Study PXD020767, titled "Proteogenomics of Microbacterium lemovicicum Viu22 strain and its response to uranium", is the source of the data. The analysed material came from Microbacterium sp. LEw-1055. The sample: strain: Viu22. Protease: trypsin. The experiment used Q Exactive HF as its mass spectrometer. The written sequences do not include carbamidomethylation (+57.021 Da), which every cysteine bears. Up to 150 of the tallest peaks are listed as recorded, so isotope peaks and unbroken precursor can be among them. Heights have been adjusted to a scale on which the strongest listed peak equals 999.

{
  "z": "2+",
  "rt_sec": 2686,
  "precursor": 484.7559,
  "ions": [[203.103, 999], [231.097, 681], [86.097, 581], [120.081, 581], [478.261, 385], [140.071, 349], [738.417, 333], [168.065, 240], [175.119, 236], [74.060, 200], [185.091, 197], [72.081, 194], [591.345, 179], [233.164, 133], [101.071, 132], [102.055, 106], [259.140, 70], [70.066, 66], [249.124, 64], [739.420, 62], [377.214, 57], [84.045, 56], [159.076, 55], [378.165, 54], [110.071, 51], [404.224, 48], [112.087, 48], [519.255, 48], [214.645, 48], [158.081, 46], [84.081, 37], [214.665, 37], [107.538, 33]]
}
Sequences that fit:
1. TEFLTTTR, probability 0.99
Formula: C42H69N11O15
Monoisotopic mass: 967.4975 Da
Precursor mass error: -0.2 ppm
Share of listed intensity explained: 72%
Cleavages seen: 5 of 7
Neutral mass: 967.497 Da
Residues the ladder does not order: T1-E2
Assigned peaks: 175.119 = y1 | 377.214 = y3 | 478.261 = y4 | 591.345 = y5 | 738.417 = y6 | 231.097 = b2 | 378.165 = b3 | 259.140 = y2-NH3 | 74.060 = a1 | 203.103 = a2 | 84.045 = imm(E-H2O) | 86.097 = imm(L/I) | 102.055 = imm(E) | 112.087 = imm(R-NH3) | 120.081 = imm(F) | 739.420 = y6 isotope